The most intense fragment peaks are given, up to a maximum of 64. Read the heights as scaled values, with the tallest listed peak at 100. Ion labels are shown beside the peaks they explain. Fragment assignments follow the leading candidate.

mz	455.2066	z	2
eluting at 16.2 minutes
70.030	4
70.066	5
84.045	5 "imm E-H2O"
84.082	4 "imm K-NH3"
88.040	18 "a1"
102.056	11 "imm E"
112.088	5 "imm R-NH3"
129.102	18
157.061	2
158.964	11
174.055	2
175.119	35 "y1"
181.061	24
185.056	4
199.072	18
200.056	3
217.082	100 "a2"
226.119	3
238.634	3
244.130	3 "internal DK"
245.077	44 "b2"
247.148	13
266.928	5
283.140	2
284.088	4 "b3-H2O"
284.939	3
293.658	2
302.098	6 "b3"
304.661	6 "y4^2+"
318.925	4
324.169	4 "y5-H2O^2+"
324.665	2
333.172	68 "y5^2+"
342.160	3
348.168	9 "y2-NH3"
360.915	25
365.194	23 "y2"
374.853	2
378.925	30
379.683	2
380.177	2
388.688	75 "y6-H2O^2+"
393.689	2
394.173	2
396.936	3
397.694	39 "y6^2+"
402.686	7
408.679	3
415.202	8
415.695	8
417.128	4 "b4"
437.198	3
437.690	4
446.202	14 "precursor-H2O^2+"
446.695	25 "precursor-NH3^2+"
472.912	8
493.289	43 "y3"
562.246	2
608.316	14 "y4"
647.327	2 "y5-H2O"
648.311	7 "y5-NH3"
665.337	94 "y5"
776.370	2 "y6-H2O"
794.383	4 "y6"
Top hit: DEGDKW[Trp->Kynurenin]R
ID confidence: 90%
PTMs: oxidation to kynurenine on W6
Calculated monoisotopic mass: 908.3988 Da
Taxon: Schistosoma japonicum
Measured neutral mass: 908.399 Da
Order not shown by the fragments: none

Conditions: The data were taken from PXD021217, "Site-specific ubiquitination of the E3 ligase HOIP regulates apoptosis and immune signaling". The sample originates from Homo sapiens. Recorded for this sample: strain: HEK293T; material: cells; extract: GST-linear TUBE pulldown, in-gel tryptic digest. The digest was prepared with trypsin. Instrument: Q Exactive (fragmentation by HCD).